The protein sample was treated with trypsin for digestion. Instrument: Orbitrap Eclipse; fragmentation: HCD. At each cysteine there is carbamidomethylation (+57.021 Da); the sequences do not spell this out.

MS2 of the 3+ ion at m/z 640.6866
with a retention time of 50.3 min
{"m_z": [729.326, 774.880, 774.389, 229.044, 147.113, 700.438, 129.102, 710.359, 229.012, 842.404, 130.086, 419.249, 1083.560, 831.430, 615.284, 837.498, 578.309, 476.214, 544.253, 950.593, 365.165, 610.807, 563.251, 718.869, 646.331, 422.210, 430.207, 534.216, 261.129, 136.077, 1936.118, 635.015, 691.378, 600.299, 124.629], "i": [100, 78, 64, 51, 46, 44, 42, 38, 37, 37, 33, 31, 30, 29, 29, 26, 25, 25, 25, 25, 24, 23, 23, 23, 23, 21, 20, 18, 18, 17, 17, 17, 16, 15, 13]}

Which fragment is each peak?
147.113	y(1)
700.438	y(6)
837.498	y(7)
419.249	y(7)++
950.593	y(8)
430.207	b(4)
544.253	b(6)
615.284	b(7)
729.326	b(8)
365.165	b(8)++
842.404	b(9)
1083.560	b(11)
610.807	b(12)++
646.331	b(13)++
710.359	b(14)++
774.389	b(15)++
129.102	y(1)-H2O
130.086	y(1)-NH3
635.015	prec-NH3+++

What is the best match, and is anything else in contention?
RASDGGANIQLHAQQLLK - high, 99%

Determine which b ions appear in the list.
b4, b6, b7, b8, b9, b11, b12, b13, b14 and b15.

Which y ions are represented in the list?
y1, y6, y7 and y8.